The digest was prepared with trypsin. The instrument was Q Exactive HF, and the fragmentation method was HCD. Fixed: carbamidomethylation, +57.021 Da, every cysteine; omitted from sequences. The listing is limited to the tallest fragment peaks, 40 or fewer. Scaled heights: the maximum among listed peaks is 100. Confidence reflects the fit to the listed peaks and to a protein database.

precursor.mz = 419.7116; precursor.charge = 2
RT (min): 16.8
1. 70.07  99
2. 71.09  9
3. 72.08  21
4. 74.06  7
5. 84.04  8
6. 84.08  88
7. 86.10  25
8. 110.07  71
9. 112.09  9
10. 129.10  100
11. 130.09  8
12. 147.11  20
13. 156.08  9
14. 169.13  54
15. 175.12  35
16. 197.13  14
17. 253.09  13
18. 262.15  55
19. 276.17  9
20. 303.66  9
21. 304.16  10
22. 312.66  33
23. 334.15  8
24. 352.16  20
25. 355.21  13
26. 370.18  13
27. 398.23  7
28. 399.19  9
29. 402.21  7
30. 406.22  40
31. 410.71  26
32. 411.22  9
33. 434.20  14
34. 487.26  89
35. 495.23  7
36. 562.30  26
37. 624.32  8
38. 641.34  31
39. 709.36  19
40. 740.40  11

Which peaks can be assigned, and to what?
70.07 = P immonium; 72.08 = V immonium; 84.04 = Q-NH3 immonium; 110.07 = H immonium; 112.09 = R-NH3 immonium; 175.12 = y1; 253.09 = DH internal; 303.66 = y5-H2O++; 312.66 = y5++; 334.15 = b3-H2O; 352.16 = b3; 370.18 = y6++; 487.26 = y4; 624.32 = y5

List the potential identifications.
VDHPSQR
Estimated probability: 0.95
Other possibilities: none

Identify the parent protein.
Leucine-rich repeat-containing protein 41 (LRRC41, Q15345), residues 557 to 563.